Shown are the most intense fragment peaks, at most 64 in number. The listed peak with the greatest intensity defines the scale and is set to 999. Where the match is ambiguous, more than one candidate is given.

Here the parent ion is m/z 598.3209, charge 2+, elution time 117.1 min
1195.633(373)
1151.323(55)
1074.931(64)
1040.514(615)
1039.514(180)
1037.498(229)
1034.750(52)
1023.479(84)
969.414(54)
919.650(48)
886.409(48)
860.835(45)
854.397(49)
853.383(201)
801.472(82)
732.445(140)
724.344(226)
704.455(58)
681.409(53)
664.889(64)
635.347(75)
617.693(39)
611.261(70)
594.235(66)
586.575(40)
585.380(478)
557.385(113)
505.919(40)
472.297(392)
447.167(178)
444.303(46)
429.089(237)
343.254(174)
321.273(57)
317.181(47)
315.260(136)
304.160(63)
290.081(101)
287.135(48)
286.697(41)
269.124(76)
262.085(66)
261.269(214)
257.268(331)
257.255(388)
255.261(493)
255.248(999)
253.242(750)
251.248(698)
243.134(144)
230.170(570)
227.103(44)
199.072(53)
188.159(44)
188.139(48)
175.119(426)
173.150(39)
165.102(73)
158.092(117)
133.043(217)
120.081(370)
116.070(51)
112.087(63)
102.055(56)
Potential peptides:
* [TMT6plex]-IELFC[Carbamidomethyl]ER (prob. 0.99)
PTMs: a TMT 6/10/11-plex tag on the N-terminus and carbamidomethylation on C5
Formula: C50[13C]4H87N12[15N]O15S
Calculated mass: 1194.6270 Da
Matched intensity: 40%
Cleavages seen: 6 of 6
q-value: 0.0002
Protein's organism: Cyprinodon variegatus
Observed mass: 1194.627 Da
Labelled peaks:
imm E: 102.055
imm R-NH3: 112.087
imm F: 120.081
imm C(cam): 133.043
y(1)-NH3: 158.092
y(1): 175.119
intact tag: 230.170
y(2)-NH3: 287.135
y(2): 304.160
a(1): 315.260
b(1): 343.254
a(2): 444.303
y(3)-NH3: 447.167
b(2): 472.297
a(3): 557.385
b(3): 585.380
y(4)-NH3: 594.235
y(4): 611.261
a(4): 704.455
y(5): 724.344
b(4): 732.445
y(6): 853.383
p: 1195.633

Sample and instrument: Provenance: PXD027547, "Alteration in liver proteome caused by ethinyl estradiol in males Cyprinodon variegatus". The sample was sourced from Cyprinodon variegatus. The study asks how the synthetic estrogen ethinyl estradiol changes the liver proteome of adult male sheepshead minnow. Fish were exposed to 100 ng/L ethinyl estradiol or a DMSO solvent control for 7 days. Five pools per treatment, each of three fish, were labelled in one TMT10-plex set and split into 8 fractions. Experimental condition: run type: fraction series; material: liver; sex: male; TMT mix: 5 ethinyl estradiol 100 ng/L pools and 5 solvent control (DMSO) pools; time: 7 days exposure. The digest was prepared with trypsin. Mass spectrometer used: LTQ Orbitrap Elite.